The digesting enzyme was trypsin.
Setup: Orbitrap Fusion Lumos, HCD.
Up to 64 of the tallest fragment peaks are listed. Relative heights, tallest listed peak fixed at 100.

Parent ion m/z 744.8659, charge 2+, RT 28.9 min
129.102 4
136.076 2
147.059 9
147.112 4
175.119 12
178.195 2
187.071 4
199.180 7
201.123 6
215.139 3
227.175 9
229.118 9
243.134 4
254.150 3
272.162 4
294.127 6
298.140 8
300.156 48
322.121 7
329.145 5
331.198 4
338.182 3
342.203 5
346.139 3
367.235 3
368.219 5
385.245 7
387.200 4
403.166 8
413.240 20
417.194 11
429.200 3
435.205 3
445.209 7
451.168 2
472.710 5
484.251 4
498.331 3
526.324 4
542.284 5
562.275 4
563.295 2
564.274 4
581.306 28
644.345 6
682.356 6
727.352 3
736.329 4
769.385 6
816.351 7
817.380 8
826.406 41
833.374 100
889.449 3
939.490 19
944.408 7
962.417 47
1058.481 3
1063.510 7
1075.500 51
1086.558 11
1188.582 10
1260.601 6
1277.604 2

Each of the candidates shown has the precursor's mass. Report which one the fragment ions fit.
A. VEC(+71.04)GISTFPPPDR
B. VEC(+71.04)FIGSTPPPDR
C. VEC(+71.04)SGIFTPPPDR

The peptide is VEC(+71.04)FIGSTPPPDR (B). Ion matches (b and y): 8 for A, 12 for B and 9 for C.

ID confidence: highly likely, 90%
Fragment assignments: y8 826.406, y5 581.306, y9 939.490, y1 175.119, y10 1086.558, b2 229.118, b3 403.166, a2 201.123, y11 1260.601, y7 769.385, y6 682.356, y4 484.251, y3 387.200, y5-NH3 564.274, internal-C(+71.04)FI 435.205, internal-EC(+71.04)F 451.168, y5-H2O 563.295